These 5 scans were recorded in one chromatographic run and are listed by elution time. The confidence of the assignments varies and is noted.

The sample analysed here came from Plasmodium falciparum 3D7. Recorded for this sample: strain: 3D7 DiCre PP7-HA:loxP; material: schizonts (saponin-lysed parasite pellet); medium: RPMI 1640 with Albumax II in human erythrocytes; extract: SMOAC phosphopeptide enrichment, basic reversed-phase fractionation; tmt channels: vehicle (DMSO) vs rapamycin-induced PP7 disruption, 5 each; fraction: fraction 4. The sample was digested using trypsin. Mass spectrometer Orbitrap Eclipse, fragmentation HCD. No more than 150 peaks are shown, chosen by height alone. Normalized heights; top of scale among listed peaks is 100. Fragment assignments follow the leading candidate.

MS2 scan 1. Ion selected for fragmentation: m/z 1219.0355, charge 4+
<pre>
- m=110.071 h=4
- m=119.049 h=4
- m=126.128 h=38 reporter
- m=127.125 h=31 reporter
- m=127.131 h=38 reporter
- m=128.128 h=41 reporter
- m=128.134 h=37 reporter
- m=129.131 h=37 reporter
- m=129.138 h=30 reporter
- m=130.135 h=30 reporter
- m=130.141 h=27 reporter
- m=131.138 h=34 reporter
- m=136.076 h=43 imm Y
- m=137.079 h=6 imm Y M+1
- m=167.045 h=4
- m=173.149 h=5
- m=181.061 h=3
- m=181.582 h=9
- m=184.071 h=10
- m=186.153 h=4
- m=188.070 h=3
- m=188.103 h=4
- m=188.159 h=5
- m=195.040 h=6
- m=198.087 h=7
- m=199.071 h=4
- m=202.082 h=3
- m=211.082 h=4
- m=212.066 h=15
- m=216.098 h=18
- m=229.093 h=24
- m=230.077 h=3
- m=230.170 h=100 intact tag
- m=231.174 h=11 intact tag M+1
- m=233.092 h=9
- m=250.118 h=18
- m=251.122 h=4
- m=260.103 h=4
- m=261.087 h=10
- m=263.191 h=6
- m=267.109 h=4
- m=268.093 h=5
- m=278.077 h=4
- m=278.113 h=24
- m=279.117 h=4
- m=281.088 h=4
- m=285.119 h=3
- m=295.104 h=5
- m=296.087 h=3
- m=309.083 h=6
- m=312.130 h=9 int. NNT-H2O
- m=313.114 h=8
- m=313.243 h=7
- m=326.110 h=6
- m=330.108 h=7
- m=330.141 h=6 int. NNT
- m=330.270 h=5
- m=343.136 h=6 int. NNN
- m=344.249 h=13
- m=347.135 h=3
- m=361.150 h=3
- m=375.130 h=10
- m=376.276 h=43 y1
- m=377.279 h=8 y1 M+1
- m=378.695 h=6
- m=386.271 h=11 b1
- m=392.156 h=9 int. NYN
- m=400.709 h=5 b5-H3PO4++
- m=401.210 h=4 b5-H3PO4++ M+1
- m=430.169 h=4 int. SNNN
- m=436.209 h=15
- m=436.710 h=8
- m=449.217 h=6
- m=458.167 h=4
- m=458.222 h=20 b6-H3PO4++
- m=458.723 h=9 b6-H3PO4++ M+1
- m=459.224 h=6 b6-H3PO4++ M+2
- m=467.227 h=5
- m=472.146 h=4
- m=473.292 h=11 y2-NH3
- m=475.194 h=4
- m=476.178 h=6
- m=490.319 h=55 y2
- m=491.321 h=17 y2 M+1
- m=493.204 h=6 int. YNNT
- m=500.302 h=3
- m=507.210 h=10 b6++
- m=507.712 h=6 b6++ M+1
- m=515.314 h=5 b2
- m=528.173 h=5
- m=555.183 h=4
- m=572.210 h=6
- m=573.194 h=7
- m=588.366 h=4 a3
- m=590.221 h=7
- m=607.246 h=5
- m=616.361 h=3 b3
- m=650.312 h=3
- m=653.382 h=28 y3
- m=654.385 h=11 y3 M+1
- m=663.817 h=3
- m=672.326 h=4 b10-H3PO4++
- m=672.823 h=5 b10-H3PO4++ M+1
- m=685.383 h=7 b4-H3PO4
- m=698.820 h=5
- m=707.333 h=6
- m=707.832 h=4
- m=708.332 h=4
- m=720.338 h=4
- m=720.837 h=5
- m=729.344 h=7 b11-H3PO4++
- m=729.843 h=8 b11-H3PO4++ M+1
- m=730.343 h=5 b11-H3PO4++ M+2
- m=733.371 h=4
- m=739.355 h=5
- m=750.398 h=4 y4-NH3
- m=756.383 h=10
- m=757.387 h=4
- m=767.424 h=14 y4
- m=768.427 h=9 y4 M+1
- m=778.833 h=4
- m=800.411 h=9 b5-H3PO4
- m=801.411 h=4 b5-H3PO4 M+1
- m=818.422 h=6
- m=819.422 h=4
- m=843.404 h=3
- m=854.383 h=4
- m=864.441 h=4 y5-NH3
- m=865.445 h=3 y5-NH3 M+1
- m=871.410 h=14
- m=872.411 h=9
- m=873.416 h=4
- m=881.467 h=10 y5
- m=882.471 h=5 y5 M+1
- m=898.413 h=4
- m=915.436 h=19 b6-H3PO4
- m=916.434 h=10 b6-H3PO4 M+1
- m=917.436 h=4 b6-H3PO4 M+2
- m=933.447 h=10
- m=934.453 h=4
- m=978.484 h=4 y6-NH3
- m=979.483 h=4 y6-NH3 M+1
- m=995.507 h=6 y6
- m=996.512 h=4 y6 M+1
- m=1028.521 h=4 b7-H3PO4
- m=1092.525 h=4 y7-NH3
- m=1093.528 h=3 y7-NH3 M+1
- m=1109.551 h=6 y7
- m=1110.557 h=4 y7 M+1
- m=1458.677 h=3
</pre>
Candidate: [+229.1629]-RETS[+79.9663]DDISNNNINYNNTNYNNTNYNNTNYNNNNYNK[+229.1629], 0.55; [+229.1629]-RET[+79.9663]SDDISNNNINYNNTNYNNTNYNNTNYNNNNYNK[+229.1629], 0.25

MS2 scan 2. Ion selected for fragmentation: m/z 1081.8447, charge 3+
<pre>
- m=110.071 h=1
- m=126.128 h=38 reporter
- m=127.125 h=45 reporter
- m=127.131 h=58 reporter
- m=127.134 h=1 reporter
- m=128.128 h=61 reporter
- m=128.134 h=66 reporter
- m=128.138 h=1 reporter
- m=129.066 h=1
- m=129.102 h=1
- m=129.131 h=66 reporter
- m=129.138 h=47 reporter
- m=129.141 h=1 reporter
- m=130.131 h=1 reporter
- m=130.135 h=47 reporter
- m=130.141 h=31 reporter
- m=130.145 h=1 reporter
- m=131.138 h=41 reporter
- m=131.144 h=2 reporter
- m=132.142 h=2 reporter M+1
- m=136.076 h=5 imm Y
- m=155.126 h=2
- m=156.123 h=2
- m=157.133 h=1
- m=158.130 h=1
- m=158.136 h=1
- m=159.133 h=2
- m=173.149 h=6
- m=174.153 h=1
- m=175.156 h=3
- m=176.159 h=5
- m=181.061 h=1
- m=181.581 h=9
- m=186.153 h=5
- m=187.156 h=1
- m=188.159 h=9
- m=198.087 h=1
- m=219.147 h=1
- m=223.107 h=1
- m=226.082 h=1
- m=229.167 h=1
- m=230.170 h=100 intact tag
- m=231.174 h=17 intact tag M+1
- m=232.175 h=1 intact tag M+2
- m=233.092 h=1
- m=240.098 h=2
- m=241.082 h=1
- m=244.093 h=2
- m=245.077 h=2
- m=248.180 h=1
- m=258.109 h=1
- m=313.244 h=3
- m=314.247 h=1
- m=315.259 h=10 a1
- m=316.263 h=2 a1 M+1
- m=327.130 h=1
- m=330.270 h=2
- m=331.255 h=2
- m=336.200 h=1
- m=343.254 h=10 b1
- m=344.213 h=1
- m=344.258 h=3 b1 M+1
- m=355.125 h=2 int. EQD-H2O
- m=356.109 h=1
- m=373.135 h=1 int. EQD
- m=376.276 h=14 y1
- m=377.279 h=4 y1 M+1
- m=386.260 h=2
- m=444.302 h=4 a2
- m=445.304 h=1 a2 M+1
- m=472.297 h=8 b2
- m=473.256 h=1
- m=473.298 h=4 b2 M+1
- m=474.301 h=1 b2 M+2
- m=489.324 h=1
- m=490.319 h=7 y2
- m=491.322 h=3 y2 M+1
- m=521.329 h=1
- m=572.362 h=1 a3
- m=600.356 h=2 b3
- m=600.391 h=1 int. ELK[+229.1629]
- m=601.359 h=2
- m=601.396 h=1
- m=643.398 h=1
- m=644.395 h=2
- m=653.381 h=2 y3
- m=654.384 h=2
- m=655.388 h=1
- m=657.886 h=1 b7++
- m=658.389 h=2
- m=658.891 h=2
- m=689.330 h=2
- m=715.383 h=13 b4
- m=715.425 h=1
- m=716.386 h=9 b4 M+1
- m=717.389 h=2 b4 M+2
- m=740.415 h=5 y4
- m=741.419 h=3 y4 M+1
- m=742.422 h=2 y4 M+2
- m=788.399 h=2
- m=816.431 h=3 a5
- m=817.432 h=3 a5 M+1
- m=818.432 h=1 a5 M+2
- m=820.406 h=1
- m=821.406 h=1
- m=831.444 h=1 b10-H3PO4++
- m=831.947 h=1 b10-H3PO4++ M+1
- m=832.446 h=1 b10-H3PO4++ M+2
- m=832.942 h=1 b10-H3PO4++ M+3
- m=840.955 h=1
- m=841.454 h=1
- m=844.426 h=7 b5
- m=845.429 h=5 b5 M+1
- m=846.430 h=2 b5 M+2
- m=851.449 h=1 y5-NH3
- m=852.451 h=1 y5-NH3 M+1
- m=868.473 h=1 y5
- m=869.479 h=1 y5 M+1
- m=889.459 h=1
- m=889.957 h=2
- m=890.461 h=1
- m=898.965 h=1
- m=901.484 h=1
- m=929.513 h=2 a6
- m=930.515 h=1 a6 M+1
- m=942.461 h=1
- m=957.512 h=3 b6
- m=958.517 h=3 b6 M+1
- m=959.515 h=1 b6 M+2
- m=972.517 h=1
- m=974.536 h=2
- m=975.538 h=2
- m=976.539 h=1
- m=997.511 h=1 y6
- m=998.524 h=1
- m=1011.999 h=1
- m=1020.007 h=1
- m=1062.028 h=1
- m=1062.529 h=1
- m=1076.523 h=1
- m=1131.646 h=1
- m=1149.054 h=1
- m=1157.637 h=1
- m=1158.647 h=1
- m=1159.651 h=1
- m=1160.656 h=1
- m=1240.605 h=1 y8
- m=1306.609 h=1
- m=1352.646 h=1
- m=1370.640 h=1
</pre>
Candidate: [+229.1629]-LEQDELK[+229.1629]YS[+79.9663]DDENEEQSYNK[+229.1629], 0.75; [+229.1629]-LEQDELK[+229.1629]Y[+79.9663]SDDENEEQSYNK[+229.1629], 0.20

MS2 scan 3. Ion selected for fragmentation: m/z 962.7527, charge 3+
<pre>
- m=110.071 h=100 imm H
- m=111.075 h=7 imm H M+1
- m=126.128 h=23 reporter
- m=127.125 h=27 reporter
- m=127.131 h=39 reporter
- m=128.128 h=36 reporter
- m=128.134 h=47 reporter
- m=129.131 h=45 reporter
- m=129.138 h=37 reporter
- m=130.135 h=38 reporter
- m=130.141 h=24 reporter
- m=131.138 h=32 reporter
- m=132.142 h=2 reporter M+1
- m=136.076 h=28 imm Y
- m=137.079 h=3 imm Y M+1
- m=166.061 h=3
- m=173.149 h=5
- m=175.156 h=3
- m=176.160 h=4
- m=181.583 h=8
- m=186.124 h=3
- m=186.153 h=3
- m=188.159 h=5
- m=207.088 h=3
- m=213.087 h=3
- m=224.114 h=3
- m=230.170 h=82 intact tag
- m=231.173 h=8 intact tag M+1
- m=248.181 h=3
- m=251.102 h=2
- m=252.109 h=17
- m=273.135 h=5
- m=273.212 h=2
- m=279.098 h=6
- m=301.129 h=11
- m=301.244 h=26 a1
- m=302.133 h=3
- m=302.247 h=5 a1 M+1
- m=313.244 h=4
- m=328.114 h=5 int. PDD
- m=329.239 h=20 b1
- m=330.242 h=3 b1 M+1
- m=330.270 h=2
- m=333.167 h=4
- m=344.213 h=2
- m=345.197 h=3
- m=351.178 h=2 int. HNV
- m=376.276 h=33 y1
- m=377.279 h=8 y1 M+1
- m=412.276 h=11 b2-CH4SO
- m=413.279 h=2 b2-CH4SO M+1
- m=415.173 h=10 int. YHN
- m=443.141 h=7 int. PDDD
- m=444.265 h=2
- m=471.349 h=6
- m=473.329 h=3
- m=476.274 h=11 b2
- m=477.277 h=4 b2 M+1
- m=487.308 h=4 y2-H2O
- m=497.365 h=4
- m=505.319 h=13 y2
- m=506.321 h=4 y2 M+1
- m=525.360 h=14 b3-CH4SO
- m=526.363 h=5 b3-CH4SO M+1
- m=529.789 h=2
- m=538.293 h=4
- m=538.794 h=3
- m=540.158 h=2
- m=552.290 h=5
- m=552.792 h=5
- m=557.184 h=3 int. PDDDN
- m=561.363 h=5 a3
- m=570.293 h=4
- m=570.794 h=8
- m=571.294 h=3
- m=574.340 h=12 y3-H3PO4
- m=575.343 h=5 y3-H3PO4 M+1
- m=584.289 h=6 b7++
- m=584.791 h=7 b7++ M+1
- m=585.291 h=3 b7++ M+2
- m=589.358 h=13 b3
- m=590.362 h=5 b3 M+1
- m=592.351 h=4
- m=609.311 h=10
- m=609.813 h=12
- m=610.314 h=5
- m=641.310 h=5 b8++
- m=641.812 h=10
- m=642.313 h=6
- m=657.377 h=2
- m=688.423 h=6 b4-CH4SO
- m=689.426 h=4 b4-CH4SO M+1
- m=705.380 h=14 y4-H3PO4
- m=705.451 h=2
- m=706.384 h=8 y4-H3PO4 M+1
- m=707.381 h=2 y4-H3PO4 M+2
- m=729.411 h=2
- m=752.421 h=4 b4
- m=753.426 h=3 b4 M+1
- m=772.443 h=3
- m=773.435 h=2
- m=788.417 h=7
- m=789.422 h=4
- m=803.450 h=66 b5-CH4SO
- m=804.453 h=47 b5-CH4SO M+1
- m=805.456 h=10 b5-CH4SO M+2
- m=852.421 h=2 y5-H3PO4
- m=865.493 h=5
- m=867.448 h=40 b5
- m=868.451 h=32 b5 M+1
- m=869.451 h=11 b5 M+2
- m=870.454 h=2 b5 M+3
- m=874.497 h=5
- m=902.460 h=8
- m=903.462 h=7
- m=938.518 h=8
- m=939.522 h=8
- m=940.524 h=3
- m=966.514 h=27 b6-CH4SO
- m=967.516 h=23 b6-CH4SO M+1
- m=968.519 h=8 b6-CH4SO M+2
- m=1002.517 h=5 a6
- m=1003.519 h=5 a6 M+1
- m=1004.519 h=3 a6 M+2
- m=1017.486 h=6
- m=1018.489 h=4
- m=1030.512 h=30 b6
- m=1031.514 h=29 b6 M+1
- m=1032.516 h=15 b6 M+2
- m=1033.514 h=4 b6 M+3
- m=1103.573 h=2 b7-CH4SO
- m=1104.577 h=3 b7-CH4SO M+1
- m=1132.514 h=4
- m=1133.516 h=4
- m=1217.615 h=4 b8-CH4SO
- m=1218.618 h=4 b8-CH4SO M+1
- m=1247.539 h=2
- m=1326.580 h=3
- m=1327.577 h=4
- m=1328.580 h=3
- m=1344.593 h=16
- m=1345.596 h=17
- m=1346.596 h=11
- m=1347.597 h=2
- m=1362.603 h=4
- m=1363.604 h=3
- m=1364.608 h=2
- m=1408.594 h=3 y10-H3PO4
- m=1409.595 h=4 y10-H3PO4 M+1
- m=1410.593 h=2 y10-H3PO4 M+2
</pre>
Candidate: [+229.1629]-VM[+15.9949]IYDYHNVPDDDNM[+15.9949]MS[+79.9663]EK[+229.1629], 0.95

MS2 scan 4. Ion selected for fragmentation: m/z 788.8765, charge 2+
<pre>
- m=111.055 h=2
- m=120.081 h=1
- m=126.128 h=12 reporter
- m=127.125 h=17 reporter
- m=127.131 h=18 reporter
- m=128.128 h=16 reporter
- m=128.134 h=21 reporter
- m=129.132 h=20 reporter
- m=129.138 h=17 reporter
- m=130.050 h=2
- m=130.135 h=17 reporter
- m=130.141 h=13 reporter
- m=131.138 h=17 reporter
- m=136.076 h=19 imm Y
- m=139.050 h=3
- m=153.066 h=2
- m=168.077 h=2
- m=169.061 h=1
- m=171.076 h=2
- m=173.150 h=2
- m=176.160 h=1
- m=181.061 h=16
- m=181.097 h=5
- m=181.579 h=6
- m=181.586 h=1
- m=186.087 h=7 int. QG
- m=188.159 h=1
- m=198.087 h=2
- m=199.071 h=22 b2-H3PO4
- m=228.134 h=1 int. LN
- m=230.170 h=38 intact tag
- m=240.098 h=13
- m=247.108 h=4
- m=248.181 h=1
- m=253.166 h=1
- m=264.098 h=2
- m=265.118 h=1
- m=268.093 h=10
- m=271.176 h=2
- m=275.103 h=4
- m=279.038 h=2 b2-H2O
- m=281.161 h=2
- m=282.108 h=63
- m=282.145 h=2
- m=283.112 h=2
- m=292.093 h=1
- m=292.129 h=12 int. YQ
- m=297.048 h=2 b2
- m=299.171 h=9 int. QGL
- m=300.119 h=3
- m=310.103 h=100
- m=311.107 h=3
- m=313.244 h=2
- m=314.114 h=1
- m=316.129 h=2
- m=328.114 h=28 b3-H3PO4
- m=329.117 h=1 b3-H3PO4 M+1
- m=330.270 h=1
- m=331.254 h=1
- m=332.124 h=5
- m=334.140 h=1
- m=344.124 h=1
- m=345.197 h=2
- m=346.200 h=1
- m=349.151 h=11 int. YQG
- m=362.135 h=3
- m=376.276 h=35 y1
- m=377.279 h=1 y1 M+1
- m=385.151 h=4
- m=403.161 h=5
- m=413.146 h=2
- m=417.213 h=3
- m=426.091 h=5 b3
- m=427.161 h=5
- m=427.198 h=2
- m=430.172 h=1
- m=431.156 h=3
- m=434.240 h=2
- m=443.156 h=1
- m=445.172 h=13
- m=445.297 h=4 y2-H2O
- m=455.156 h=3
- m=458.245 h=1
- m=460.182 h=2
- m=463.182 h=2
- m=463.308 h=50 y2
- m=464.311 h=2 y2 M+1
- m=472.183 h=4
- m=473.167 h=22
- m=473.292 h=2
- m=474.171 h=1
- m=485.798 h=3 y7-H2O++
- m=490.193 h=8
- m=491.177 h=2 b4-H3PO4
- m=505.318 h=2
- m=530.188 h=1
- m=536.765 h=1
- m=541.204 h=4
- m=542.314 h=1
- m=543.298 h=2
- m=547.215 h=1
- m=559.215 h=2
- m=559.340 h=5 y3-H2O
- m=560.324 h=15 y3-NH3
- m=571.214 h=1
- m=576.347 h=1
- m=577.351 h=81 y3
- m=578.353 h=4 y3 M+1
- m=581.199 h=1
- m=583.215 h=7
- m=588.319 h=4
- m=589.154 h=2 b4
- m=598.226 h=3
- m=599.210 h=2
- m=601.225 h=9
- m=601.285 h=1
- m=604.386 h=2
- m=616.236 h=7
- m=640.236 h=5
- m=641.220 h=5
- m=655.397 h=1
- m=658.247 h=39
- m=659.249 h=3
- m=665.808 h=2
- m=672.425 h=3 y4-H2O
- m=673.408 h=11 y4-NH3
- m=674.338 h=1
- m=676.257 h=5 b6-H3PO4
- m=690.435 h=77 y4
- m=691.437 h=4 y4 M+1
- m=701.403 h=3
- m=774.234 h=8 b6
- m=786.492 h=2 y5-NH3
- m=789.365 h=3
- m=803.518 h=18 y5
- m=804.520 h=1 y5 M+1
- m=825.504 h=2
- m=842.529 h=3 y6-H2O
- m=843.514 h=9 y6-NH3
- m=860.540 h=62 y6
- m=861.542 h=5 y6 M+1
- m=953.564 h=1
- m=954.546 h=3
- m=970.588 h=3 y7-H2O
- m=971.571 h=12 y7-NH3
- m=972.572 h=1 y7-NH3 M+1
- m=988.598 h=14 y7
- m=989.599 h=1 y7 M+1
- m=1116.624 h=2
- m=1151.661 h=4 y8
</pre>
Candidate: [+42.0106]-SS[+79.9663]EYQGLLNSK[+229.1629], 0.80; [+42.0106]-S[+79.9663]SEYQGLLNSK[+229.1629], 0.15

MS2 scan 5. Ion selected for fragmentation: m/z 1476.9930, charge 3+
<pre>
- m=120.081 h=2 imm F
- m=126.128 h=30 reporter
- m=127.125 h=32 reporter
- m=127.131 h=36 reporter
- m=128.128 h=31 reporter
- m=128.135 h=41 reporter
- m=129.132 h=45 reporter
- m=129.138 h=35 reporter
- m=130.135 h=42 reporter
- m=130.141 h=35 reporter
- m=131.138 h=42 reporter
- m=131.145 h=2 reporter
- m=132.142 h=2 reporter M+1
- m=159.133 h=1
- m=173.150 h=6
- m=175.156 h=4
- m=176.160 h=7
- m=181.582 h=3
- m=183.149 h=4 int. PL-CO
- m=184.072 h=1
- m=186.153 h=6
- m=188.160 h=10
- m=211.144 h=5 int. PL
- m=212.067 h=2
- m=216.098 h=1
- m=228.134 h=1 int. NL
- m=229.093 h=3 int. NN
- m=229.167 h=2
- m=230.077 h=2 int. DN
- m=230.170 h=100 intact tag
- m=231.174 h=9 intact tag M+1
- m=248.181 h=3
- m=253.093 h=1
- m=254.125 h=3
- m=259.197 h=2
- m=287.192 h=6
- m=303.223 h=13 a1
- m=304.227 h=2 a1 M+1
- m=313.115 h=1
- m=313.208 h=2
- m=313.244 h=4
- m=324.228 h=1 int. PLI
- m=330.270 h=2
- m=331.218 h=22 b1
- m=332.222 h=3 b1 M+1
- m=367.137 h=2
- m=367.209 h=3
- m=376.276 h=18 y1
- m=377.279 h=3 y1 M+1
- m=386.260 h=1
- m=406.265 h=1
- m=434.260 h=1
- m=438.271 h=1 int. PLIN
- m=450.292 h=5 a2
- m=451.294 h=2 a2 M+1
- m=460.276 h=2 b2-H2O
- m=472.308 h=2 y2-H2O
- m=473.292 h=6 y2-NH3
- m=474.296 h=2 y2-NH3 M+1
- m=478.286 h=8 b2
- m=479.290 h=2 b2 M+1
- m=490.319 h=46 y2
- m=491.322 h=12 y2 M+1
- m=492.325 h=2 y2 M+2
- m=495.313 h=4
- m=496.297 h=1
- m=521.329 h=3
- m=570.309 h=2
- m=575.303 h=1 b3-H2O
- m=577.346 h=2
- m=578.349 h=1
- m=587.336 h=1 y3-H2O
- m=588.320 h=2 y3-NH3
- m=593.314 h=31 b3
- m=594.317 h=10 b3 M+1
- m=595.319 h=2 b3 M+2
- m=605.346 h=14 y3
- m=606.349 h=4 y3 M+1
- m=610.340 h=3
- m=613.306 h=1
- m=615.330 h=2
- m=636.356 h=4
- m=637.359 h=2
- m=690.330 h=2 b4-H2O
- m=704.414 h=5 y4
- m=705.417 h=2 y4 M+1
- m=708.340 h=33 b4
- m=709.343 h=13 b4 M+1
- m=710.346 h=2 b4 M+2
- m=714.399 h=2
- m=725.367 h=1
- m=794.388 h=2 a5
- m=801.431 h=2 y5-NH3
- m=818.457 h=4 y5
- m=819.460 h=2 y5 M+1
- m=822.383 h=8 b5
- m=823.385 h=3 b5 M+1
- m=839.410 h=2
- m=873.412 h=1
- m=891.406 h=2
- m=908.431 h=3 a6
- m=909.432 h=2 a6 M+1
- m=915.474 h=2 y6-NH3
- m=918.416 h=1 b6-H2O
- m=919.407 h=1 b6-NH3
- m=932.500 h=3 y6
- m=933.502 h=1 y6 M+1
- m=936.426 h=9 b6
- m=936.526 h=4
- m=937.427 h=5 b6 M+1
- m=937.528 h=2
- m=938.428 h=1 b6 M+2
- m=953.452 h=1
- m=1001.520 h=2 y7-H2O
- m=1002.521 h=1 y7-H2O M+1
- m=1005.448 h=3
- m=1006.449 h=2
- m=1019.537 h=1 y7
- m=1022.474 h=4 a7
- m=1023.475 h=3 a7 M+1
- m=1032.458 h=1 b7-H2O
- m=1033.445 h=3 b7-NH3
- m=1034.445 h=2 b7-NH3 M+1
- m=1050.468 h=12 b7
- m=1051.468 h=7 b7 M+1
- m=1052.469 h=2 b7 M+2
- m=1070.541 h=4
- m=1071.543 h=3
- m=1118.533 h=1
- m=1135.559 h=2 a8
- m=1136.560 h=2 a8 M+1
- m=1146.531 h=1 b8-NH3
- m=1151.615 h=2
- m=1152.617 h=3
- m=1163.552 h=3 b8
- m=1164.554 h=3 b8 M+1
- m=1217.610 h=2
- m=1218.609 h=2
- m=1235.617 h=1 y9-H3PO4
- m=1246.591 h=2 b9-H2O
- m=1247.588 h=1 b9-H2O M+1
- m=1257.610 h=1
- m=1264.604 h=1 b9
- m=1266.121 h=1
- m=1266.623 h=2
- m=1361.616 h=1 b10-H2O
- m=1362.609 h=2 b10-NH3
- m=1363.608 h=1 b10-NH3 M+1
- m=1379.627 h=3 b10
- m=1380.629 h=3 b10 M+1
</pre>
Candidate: [+229.1629]-TFDDNNNLTDNT[+79.9663]PLINRLNDENNEFS[+79.9663]SNNVDNK[+229.1629], 0.65; [+229.1629]-TFDDNNNLTDNT[+79.9663]PLINRLNDENNEFSS[+79.9663]NNVDNK[+229.1629], 0.20